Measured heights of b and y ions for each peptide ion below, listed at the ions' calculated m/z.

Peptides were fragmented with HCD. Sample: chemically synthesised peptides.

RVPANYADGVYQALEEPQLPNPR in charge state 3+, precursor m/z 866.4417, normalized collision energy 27
175.119, 1 <y1>
256.177, 8 <b2>
272.172, 9 <y2>
351.190, 1 <b6^2>
386.215, 2 <y3>
411.235, 30 <y7^2>
444.222, 1 <b8^2>
472.733, 7 <b9^2>
483.267, 53 <y4>
522.267, 11 <b10^2>
538.310, 3 <b5>
596.352, 10 <y5>
596.820, 2 <y10^2>
603.799, 9 <b11^2>
667.828, 13 <b12^2>
701.373, 6 <b6>
703.347, 54 <b13^2>
724.410, 4 <y6>
759.889, 13 <b14^2>
772.410, 5 <b7>
821.463, 100 <y7>
824.410, 8 <b15^2>
887.437, 9 <b8>
888.931, 7 <b16^2>
944.458, 13 <b9>
950.505, 34 <y8>
1001.487, 2 <b18^2>
1043.527, 41 <b10>
1058.029, 3 <b19^2>
1079.548, 41 <y9>
1192.632, 20 <y10>
1206.590, 13 <b11>
1263.669, 13 <y11>
1334.649, 8 <b12>
1391.728, 3 <y12>
1405.686, 8 <b13>
1518.770, 4 <b14>
1554.791, 2 <y13>
1647.812, 3 <b15>
1776.855, 7 <b16>

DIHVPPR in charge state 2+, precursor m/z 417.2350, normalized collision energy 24
175.119, 7 <y1>
229.118, 2 <b2>
272.172, 2 <y2>
303.180, 100 <y5^2>
359.722, 13 <y6^2>
366.177, 60 <b3>
369.224, 91 <y3>
465.246, 17 <b4>
468.293, 49 <y4>
605.352, 16 <y5>

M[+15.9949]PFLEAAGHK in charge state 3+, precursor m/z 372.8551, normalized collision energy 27
147.113, 19 <y1>
206.619, 40 <y4^2>
242.137, 40 <y5^2>
245.095, 32 <b2>
284.172, 22 <y2>
341.193, 75 <y3>
363.201, 24 <y7^2>
392.164, 47 <b3>
412.230, 98 <y4>
483.267, 100 <y5>
485.261, 27 <y9^2>
505.248, 45 <b4>
612.310, 32 <y6>
634.291, 31 <b5>
705.328, 10 <b6>
725.394, 25 <y7>
872.462, 13 <y8>

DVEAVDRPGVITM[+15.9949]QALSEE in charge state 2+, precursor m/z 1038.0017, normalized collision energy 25
148.060, 11 <y1>
215.103, 11 <b2>
277.103, 19 <y2>
344.145, 19 <b3>
364.135, 41 <y3>
415.182, 38 <b4>
477.219, 27 <y4>
514.251, 20 <b5>
548.256, 16 <y5>
629.278, 6 <b6>
676.315, 13 <y6>
764.377, 20 <b14^2>
785.379, 87 <b7>
799.896, 100 <b15^2>
823.350, 9 <y7>
856.438, 39 <b16^2>
866.433, 5 <y16^2>
899.954, 17 <b17^2>
924.398, 18 <y8>
930.954, 6 <y17^2>
1151.605, 51 <b11>
1252.653, 9 <b12>
1290.625, 15 <y12>

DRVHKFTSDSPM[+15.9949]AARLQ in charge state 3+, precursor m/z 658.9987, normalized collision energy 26
147.076, 27 <y1>
260.160, 4 <y2>
272.135, 5 <b2>
318.682, 27 <b5^2>
353.189, 2 <y6^2>
371.204, 4 <b3>
392.217, 37 <b6^2>
401.716, 100 <y7^2>
416.262, 6 <y3>
442.741, 22 <b7^2>
445.232, 16 <y8^2>
486.257, 17 <b8^2>
487.299, 12 <y4>
508.263, 26 <b4>
543.770, 66 <b9^2>
558.336, 23 <y5>
587.286, 77 <b10^2>
596.785, 3 <y11^2>
635.812, 11 <b11^2>
636.358, 16 <b5>
670.319, 5 <y12^2>
705.371, 14 <y6>
709.330, 10 <b12^2>
734.367, 9 <y13^2>
744.849, 6 <b13^2>
780.367, 4 <b14^2>
783.426, 6 <b6>
802.424, 58 <y7>
802.896, 3 <y14^2>
852.430, 4 <y15^2>
858.418, 4 <b15^2>
889.456, 24 <y8>
914.960, 9 <b16^2>
1004.483, 9 <y9>
1086.533, 10 <b9>
1091.515, 9 <y10>
1173.565, 15 <b10>
1192.563, 9 <y11>
1339.631, 2 <y12>

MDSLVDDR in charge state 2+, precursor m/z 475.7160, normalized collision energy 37
175.119, 55 <y1>
247.075, 34 <b2>
290.146, 100 <y2>
334.107, 15 <b3>
405.173, 16 <y3>
504.241, 39 <y4>
617.325, 16 <y5>
704.357, 59 <y6>
819.384, 41 <y7>

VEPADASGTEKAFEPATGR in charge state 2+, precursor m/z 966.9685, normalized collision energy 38
175.119, 8 <y1>
229.118, 15 <b2>
232.140, 7 <y2>
326.171, 1 <b3>
333.188, 6 <y3>
404.225, 2 <y4>
501.278, 100 <y5>
583.272, 2 <b6>
630.321, 19 <y6>
632.320, 2 <y12^2>
675.836, 6 <y13^2>
711.355, 10 <y14^2>
768.868, 8 <y15^2>
777.389, 38 <y7>
804.387, 9 <y16^2>
848.426, 58 <y8>
852.913, 46 <y17^2>
976.521, 37 <y9>
1105.564, 19 <y10>
1206.611, 10 <y11>
1263.633, 25 <y12>
1350.665, 28 <y13>
1421.702, 14 <y14>
1536.729, 7 <y15>
1607.766, 5 <y16>
1704.819, 4 <y17>

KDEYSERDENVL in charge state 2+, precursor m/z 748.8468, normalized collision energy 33
132.102, 10 <y1>
231.170, 12 <y2>
244.129, 30 <b2>
373.172, 16 <b3>
474.256, 3 <y4>
512.223, 10 <b8^2>
536.235, 6 <b4>
576.744, 17 <b9^2>
633.765, 100 <b10^2>
683.299, 37 <b11^2>
745.384, 12 <y6>
752.310, 3 <b6>
874.427, 8 <y7>
908.411, 3 <b7>
961.458, 32 <y8>
1124.522, 27 <y9>
1152.480, 6 <b9>
1253.564, 26 <y10>
1266.523, 16 <b10>
1368.591, 31 <y11>

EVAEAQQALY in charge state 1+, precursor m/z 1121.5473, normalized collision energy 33
182.081, 13 <y1>
229.118, 40 <b2>
295.165, 24 <y2>
300.155, 90 <b3>
429.198, 100 <b4>
500.235, 87 <b5>
628.294, 61 <b6>
756.352, 61 <b7>
827.389, 76 <b8>

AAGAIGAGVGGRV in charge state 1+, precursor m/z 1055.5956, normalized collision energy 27
271.140, 25 <b4>
384.224, 17 <b5>
388.230, 17 <y4>
441.246, 17 <b6>
512.283, 25 <b7>
544.320, 25 <y6>
569.304, 42 <b8>
615.357, 17 <y7>
668.373, 67 <b9>
672.379, 33 <y8>
725.394, 17 <b10>
913.521, 25 <y11>
938.517, 100 <b12>

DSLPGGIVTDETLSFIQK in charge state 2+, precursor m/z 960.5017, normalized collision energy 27
147.113, 2 <y1>
203.066, 2 <b2>
275.171, 5 <y2>
316.150, 1 <b3>
388.255, 6 <y3>
527.246, 2 <b6>
535.324, 4 <y4>
622.356, 5 <y5>
640.330, 6 <b7>
735.440, 3 <y6>
802.930, 100 <y15^2>
836.488, 3 <y7>
859.472, 8 <y16^2>
965.530, 5 <y8>
1080.557, 6 <y9>
1181.605, 19 <y10>
1280.673, 19 <y11>
1393.757, 2 <y12>
1450.779, 3 <y13>
1507.800, 3 <y14>
1604.853, 13 <y15>

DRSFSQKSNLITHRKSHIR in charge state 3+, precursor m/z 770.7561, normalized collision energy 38
175.119, 100 <y1>
272.135, 15 <b2>
288.203, 10 <y2>
359.167, 5 <b3>
398.749, 6 <y6^2>
425.262, 6 <y3>
467.278, 9 <y7^2>
468.730, 4 <b8^2>
506.236, 6 <b4>
512.294, 11 <y4>
517.802, 7 <y8^2>
525.752, 10 <b9^2>
574.344, 3 <y9^2>
582.294, 7 <b10^2>
593.268, 6 <b5>
630.886, 4 <y10^2>
640.389, 22 <y5>
687.907, 5 <y11^2>
721.326, 18 <b6>
731.423, 19 <y12^2>
795.471, 14 <y13^2>
796.490, 4 <y6>
835.940, 6 <b14^2>
849.421, 6 <b7>
859.500, 4 <y14^2>
903.016, 18 <y15^2>
976.550, 9 <y16^2>
1012.033, 13 <b17^2>
1020.066, 16 <y17^2>
1068.575, 10 <b18^2>